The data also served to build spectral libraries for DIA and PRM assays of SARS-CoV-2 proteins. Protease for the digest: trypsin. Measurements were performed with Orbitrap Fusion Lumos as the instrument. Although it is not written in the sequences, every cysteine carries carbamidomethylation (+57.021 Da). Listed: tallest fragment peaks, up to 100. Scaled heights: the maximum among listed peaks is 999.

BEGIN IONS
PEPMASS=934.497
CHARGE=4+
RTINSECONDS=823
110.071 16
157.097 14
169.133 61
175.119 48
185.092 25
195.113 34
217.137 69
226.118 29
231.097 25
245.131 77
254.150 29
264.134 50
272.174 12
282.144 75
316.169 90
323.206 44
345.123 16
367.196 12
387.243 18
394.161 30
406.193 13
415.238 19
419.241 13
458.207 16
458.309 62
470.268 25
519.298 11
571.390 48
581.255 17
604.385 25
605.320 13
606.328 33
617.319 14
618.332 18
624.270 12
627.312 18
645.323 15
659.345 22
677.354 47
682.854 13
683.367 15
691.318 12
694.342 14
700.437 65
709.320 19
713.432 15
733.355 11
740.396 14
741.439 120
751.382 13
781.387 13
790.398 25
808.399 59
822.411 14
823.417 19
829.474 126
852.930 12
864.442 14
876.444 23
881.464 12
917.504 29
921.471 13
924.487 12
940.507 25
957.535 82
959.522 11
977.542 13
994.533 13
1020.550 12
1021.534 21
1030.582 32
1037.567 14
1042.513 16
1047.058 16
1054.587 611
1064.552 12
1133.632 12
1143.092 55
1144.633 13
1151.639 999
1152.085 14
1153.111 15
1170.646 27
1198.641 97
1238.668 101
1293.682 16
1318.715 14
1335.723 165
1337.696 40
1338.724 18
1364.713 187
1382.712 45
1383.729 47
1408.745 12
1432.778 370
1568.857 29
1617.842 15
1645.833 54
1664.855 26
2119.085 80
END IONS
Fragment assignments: 110.071 = immonium H, 157.097 = int. PS-CO, 175.119 = y1+, 185.092 = int. PS, 195.113 = int. PP, 217.137 = a2+, 226.118 = int. PQ, 231.097 = int. TE, 245.131 = b2+, 264.134 = int. PSP-H2O, 282.144 = int. PSP, 316.169 = b3+, 323.206 = int. PPK, 345.123 = int. PSC, 387.243 = a4+, 394.161 = int. TEY, 415.238 = b4+, 419.241 = int. PAIH, 458.207 = int. PSCL, 458.309 = y4+, 470.268 = y8-H2O++, 571.390 = y5+, 581.255 = int. PPQEE, 604.385 = int. PPKPAI, 627.312 = b6-H2O+, 645.323 = b6+, 694.342 = int. PPQEEI, 700.437 = y6+, 808.399 = b7+, 829.474 = y7+, 921.471 = b8+, 940.507 = y8-NH3+, 957.535 = y8+, 1037.567 = y9-NH3+, 1054.587 = y9+, 1133.632 = y10-H2O+, 1143.092 = b21-H2O++, 1151.639 = y10+, 1152.085 = b21++, 1238.668 = y11+, 1318.715 = y12-NH3+, 1335.723 = y12+, 1432.778 = y13+, 2119.085 = b19+
Match: LMAVTEYIPPKPAIHPSCLPSPPSPPQEEIGLIR
Assignment confidence: very strong
Mods: only the fixed ones | Chemical formula: C170H272N42O48S2 | Intensity explained: 72% | Bond coverage: 18 of 33 | Observed mass: 3733.959 Da | Order not fixed by the main ion series: L1-M2, T5-E6, P9-L19, P20-S21, G31-I33